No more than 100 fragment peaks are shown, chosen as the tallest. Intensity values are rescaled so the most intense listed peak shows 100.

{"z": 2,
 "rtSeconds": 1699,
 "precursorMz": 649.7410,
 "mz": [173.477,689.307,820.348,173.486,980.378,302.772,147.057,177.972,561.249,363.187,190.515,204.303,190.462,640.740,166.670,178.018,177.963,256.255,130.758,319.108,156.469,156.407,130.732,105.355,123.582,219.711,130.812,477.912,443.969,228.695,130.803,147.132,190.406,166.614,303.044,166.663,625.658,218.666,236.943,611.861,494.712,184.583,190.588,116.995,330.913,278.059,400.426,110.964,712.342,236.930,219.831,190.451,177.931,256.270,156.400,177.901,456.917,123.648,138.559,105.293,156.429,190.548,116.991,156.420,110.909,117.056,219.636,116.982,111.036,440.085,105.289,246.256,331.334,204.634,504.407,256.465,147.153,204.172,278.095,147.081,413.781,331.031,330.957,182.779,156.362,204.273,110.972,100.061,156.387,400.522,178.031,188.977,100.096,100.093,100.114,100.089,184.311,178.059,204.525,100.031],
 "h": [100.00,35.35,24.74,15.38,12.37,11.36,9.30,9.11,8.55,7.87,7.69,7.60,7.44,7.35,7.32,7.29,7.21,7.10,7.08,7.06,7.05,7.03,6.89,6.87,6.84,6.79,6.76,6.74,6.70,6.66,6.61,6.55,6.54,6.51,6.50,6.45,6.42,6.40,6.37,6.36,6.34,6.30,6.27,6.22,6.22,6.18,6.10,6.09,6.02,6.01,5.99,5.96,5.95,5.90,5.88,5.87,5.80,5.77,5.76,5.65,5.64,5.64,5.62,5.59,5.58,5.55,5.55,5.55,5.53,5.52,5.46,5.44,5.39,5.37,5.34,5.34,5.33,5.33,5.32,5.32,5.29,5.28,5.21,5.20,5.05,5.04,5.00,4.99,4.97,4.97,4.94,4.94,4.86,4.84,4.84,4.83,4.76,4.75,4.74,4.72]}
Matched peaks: {"561.249": "y4", "689.307": "y6", "820.348": "y7", "980.378": "y8", "319.108": "b3", "640.740": "prec-H2O^2+"}
Possible peptides:
1. C(cam)GTC(cam)MGAC(cam)PER (confidence 90%)
Calculated mass: 1297.4672 Da; Mass error: +0.2 ppm; Matched intensity: 12%; Backbone bonds with an ion: 4 of 10; From protein: Heterodisulfide reductase, iron-sulfur-binding subunit, putative (DVU_0849, Q72DT0); Location: 584-594; Species: Nitratidesulfovibrio vulgaris

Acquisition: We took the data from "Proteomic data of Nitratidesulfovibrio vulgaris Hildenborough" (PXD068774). Sampled organism(s): Nitratidesulfovibrio vulgaris str. Hildenborough. The sample: strain: Hildenborough DSM 644; material: whole cell pellet; treatment: no sulfamethoxazole; dose: 0 µM; medium: hydrogen, acetate, sulfate; time: day 31, late stationary phase; extract: tryptic digest of crude extract. Digestion was done with trypsin. Recorded with HCD fragmentation (instrument: Orbitrap Fusion).